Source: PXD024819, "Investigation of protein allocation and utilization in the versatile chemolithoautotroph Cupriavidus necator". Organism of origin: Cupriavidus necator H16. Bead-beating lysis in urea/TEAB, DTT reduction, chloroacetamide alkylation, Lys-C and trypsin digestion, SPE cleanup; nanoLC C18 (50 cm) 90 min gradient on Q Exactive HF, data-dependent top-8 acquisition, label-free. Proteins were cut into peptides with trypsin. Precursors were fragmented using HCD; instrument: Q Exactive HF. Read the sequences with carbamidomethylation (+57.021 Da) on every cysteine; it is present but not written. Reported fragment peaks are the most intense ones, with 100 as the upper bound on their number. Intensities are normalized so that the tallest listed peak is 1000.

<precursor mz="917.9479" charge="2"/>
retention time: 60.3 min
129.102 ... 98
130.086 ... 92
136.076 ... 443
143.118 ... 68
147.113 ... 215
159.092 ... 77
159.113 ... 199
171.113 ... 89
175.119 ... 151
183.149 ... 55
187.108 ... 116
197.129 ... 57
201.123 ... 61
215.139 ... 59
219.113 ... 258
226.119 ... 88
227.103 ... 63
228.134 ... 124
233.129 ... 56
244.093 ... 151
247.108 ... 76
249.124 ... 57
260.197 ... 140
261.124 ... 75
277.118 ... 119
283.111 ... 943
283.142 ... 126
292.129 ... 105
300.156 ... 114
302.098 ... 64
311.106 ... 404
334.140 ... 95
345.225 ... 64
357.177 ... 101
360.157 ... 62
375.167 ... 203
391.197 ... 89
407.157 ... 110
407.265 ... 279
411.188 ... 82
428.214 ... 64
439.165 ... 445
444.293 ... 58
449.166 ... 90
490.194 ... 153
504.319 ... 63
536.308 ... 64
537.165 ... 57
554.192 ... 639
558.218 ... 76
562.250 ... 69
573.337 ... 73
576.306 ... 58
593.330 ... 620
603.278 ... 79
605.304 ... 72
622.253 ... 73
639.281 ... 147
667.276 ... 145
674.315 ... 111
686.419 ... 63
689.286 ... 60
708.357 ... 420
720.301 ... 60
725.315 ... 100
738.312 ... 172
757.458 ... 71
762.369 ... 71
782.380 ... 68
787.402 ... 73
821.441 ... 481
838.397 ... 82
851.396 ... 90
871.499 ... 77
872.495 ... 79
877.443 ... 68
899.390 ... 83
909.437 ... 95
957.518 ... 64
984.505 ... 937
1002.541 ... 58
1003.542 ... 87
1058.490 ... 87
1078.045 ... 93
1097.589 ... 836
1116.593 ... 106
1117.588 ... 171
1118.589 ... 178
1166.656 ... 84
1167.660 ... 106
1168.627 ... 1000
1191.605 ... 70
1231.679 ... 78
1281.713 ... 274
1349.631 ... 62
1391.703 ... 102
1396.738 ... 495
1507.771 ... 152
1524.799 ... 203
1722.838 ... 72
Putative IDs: {"M[Oxidation]YQDLALYIDGEFIK": "99%"}
Elemental formula: C85H127N17O26S; Bond coverage: 13 of 14; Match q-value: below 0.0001; Observed mass: 1833.881 Da; Residues whose order the peaks leave open: M1-Y2
Fragment matches:
1168.627 y10
283.111 a2
984.505 y8
1097.589 y9
554.192 b4
593.330 y5
1396.738 y12
821.441 y7
439.165 b3
136.076 imm Y
708.357 y6
311.106 b2
407.265 y3
1281.713 y11
147.113 y1
375.167 b3-CH4SO
1524.799 y13
738.312 b6
490.194 b4-CH4SO
1507.771 y13-NH3
244.093 internal QD
639.281 a5
667.276 b5
260.197 y2
277.118 internal EF
300.156 internal DLA
674.315 b6-CH4SO
407.157 internal YQD
292.129 internal YQ
357.177 internal QDL
129.102 y1-H2O
909.437 precursor-NH3^2+
334.140 internal GEF
130.086 y1-NH3
449.166 internal DGEF
851.396 b7
603.278 b5-CH4SO
247.108 b2-CH4SO
787.402 b7-CH4SO
302.098 internal DGE
428.214 internal QDLA
536.308 y4
720.301 b6-H2O
576.306 y5-NH3
537.165 b4-NH3
249.124 internal EF-CO